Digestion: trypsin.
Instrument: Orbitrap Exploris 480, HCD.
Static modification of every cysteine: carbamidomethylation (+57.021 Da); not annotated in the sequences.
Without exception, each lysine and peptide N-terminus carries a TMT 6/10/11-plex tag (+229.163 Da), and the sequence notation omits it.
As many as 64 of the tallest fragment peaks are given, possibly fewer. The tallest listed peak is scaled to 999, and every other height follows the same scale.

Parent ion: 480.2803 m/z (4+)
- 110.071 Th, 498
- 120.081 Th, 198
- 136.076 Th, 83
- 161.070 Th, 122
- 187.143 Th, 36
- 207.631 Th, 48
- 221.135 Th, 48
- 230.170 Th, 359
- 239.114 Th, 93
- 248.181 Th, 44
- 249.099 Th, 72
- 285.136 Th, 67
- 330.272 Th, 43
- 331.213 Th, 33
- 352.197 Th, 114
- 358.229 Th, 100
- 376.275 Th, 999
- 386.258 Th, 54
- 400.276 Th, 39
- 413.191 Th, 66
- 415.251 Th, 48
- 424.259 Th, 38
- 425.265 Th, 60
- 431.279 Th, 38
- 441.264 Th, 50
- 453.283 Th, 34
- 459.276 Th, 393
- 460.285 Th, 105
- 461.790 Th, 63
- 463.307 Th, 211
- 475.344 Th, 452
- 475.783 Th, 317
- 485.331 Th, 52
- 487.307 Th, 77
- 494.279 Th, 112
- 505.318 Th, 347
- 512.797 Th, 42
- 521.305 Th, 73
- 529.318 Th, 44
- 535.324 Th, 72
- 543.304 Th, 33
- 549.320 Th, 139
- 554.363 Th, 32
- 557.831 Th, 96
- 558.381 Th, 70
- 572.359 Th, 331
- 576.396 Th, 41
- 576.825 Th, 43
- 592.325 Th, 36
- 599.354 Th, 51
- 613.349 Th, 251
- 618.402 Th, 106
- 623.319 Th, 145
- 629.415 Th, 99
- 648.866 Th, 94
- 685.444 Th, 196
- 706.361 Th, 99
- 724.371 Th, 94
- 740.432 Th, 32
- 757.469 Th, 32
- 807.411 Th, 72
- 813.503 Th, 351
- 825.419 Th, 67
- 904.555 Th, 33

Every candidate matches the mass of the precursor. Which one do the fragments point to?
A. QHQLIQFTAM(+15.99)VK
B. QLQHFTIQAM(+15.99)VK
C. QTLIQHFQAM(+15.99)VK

The answer is C, QTLIQHFQAM(+15.99)VK. b and y ions matched to peaks: 6 for A, 6 for B and 11 for C.

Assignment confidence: 0.99
Fragment ions: {"110.071": "H immonium", "120.081": "F immonium", "230.170": "cleaved tag", "285.136": "int HF", "358.229": "b1+", "376.275": "y1+", "413.191": "int QHF", "431.279": "a2+", "441.264": "b2-H2O+", "459.276": "b2+", "475.344": "y2+", "475.783": "b6++", "549.320": "b7++", "558.381": "y3-CH4SO+", "572.359": "b3+", "613.349": "b8++", "629.415": "y4-CH4SO+", "648.866": "b9++", "685.444": "b4+", "813.503": "b5+"}